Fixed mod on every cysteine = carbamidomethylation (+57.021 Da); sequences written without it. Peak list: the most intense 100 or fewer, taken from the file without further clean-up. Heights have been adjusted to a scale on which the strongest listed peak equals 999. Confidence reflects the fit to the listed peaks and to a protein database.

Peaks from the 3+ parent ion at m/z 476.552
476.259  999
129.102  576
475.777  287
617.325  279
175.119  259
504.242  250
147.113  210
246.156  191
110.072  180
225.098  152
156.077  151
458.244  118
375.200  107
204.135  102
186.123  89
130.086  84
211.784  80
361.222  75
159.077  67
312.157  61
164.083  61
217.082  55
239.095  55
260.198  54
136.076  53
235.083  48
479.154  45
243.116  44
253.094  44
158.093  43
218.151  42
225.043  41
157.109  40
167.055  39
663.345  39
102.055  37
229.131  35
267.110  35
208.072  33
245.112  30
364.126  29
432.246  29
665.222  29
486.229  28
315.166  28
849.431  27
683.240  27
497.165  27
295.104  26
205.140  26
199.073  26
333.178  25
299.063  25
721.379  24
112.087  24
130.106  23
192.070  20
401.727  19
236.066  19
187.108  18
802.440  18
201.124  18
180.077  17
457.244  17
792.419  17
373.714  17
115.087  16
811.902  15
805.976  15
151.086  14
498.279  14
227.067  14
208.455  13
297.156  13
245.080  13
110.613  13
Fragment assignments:
mz,ion
175.119,y1
246.156,y2
375.200,y3
504.242,y4
617.325,y5
802.440,y7
401.727,y7++
253.094,b2
497.165,b4
157.109,y1-H2O
158.093,y1-NH3
229.131,y2-NH3
486.229,y4-H2O
457.244,y8-H2O++
235.083,b2-H2O
236.066,b2-NH3
364.126,b3-H2O
479.154,b4-H2O
665.222,b6-H2O
225.098,a2
186.123,int GK
267.110,int HE
297.156,int EGK-H2O
315.166,int EGK
102.055,immonium E
110.072,immonium H
112.087,immonium R-NH3
Peptide: N[Deamidated]HEDEGKLEEAR
Assignment confidence: confident, 99%
Modified residues: deamidation on N1
Molecular formula: C57H90N18O25
Calculated monoisotopic mass: 1426.6325 Da
Share of listed intensity explained: 35%
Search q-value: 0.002
Taxon: Bacillus subtilis
Residues the ladder does not order: N1-H2, E3-D4, G6-K7

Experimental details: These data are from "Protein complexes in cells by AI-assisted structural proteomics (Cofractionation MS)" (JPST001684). Sample organism: Bacillus subtilis subsp. subtilis str. 168. The sample: strain: 168. enzyme=trypsin. MS used: Q Exactive.